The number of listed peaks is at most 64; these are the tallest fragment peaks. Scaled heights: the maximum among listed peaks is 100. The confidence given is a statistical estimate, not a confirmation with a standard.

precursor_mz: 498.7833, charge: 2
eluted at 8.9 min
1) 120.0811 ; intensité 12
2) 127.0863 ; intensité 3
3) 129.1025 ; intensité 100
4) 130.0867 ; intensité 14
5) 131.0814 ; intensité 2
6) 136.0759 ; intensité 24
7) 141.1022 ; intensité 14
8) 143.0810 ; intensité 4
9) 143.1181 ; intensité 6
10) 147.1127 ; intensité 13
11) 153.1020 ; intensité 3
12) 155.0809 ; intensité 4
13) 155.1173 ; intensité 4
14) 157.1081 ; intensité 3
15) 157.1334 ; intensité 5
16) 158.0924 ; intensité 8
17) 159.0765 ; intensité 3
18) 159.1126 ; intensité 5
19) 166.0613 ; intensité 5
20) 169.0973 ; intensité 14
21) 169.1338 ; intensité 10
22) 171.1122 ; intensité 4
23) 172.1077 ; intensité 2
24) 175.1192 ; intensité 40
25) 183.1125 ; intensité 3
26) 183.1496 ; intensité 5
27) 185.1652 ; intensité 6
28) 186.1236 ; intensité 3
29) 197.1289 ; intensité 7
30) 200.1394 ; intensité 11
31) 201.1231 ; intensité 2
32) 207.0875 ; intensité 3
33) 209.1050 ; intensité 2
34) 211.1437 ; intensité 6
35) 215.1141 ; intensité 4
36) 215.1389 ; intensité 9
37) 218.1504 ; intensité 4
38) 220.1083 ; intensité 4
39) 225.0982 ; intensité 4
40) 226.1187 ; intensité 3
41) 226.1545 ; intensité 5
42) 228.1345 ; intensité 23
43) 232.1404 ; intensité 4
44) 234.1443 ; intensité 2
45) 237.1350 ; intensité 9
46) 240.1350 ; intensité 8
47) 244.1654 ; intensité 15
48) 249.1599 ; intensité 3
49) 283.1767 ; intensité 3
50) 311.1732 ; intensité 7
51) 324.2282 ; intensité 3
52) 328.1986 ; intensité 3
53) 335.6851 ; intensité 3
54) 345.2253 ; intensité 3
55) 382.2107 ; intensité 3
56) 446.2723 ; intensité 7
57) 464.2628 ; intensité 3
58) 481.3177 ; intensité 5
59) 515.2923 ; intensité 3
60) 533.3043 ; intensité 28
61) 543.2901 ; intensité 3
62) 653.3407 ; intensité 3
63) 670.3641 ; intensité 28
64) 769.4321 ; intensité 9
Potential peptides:
1. GGIVHSTIGR | firm, 99%
Mods: none
Molecular formula: C42H73N15O13
Matched intensity: 32%
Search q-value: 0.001
Order taken from the database: G1-I3
Ions assigned:
mz,ion
157.11,y1-H2O
158.09,y1-NH3
175.12,y1
200.14,a3
215.11,y2-NH3
228.13,b3
232.14,y2
328.20,y3-NH3
335.69,y6++
345.23,y3
446.27,y4
464.26,b5
515.29,y5-H2O
533.30,y5
653.34,y6-NH3
670.36,y6
769.43,y7

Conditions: An enrichment culture of polyphosphate accumulating organisms (dominated by Ca. Accumulibacter and Dechloromonas) was grown in an anaerobic-aerobic sequencing batch reactor simulating enhanced biological phosphate removal. The carbon source was switched to uniformly 13C-labelled acetate for 32 cycles (8 days), and biomass was sampled at the end of aerobic phases to follow 13C incorporation into extracellular polymeric substance proteins and estimate protein turnover. Peptides were produced with trypsin as the protease. Measured on Q Exactive (HCD).